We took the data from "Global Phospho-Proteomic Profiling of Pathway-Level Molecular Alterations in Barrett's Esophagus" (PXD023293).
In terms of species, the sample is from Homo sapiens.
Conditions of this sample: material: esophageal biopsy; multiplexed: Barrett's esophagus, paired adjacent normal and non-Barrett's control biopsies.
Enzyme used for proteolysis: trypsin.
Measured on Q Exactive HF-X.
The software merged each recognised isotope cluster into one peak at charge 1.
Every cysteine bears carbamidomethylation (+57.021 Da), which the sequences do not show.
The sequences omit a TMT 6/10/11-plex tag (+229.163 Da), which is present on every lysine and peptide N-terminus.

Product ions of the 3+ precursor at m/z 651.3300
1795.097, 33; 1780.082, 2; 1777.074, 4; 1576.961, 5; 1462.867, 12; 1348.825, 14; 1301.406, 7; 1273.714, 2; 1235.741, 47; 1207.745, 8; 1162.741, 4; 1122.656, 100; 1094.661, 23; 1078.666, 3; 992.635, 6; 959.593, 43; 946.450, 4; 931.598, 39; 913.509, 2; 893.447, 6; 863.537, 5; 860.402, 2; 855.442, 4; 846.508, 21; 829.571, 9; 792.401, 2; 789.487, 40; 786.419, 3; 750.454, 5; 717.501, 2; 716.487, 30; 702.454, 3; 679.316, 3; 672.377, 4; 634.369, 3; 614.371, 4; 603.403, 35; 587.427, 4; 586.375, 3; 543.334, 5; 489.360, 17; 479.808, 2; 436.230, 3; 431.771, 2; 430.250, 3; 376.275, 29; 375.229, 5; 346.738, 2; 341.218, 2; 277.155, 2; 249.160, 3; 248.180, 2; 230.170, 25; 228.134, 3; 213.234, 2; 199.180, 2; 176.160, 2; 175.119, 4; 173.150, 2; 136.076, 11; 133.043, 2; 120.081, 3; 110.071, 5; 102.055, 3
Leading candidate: EALENCITLQDFNR [high]
Modifications: only the fixed ones; Precursor error: +0.5 ppm; Intensity explained: 10%; Backbone bonds with an ion: 10 of 13; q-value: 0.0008
Assigned peaks:
| m/z | ion |
|---|---|
| 175.119 | y1 |
| 436.230 | y3 |
| 679.316 | y5 |
| 792.401 | y6 |
| 893.447 | y7 |
| 430.250 | b2 |
| 543.334 | b3 |
| 672.377 | b4 |
| 786.419 | b5 |
| 946.450 | b6 |
| 102.055 | immonium E |
| 120.081 | immonium F |
| 133.043 | immonium C(cam) |
| 230.170 | intact tag |